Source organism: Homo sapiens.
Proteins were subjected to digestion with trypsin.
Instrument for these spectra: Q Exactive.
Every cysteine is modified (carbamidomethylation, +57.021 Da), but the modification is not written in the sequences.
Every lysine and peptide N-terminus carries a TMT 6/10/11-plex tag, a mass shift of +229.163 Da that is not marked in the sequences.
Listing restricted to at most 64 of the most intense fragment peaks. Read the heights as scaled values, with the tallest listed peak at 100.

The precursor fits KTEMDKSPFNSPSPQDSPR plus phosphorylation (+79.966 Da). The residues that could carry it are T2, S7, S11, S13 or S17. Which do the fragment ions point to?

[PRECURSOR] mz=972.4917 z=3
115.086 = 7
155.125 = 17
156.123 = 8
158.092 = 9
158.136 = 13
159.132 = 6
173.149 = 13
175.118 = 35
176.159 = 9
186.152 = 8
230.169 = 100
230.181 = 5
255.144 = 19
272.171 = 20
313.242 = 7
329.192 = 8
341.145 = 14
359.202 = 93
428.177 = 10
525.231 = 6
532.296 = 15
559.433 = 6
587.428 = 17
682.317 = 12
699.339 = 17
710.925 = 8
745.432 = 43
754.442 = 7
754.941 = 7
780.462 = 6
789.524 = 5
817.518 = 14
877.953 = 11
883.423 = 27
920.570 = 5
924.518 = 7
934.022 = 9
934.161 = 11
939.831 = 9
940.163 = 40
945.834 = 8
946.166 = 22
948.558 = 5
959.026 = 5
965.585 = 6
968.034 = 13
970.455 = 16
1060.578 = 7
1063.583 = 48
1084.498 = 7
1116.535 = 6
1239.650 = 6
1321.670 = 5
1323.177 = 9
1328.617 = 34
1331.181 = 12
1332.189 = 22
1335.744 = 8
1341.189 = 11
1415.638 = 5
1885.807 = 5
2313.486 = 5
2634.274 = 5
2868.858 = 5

The site that agrees with y9 at 970.455, y10 at 1084.498 and y12 at 1328.617 is S7 and not S11. Localization to S7 is in line with b5 2+ at 532.296, b3 at 817.518 and b5 at 1063.583; localization to T2 is not. The ion evidence from y8 at 883.423, y9 at 970.455 and y12 at 1328.617 matches a modified S7 and not a modification on S13. KTEMDKS[Phospho]PFNSPSPQDSPR, with S7 as the site.

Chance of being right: 0.99
Explained peaks: 230.169 (cleaved tag) | 359.202 (y3) | 1063.583 (b5) | 745.432 (b7-H3PO4 2+) | 175.118 (y1) | 1328.617 (y12) | 883.423 (y8) | 272.171 (y2) | 255.144 (y2-NH3) | 587.428 (b1) | 699.339 (y6) | 970.455 (y9) | 532.296 (b5 2+) | 341.145 (internal-PQD) | 817.518 (b3) | 968.034 (b11-H3PO4 2+) | 682.317 (y6-NH3) | 877.953 (y14-H3PO4 2+) | 428.177 (internal-SPQD) | 158.092 (y1-NH3) | 939.831 (precursor-H3PO4 3+) | 710.925 (b6 2+) | 924.518 (b10-H3PO4 2+) | 1084.498 (y10) | 559.433 (a1) | 525.231 (internal-PSPQD) | 948.558 (b4) | 789.524 (a3)